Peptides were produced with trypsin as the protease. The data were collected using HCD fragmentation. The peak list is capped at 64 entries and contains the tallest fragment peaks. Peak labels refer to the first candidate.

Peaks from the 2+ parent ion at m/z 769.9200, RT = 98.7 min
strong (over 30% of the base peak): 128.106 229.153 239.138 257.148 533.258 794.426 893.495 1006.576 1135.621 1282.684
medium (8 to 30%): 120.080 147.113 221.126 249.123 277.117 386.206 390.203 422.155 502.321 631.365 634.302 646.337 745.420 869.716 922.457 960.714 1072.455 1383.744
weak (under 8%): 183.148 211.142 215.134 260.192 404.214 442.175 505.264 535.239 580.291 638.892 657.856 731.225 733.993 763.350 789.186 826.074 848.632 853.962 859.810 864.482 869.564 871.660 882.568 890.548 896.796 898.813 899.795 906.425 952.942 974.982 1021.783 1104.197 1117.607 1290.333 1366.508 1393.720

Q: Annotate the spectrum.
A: 147.11 is y1, 260.19 is y2, 502.32 is y4, 631.37 is y5, 794.43 is y6, 893.50 is y7, 1006.58 is y8, 1135.62 is y9, 1282.68 is y10, 1383.74 is y11, 257.15 is b2, 404.21 is b3, 533.26 is b4, 646.34 is b5, 745.42 is b6, 1117.61 is y9-H2O, 239.14 is b2-H2O, 386.21 is b3-H2O, 128.11 is a1, 229.15 is a2, 505.26 is a4, 221.13 is int. TF-CO, 249.12 is int. TF, 277.12 is int. FE, 390.20 is int. FEL, 422.16 is int. YEE, 535.24 is int. YEEL, 120.08 is imm(F)

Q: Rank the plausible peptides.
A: [Acetyl]-ITFELVYEELLK 0.99

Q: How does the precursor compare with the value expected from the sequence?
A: Using the theoretical m/z of 769.9213, one obtains an error of -1.6 ppm.

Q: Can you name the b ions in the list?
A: b2, b3, b4, b5 and b6.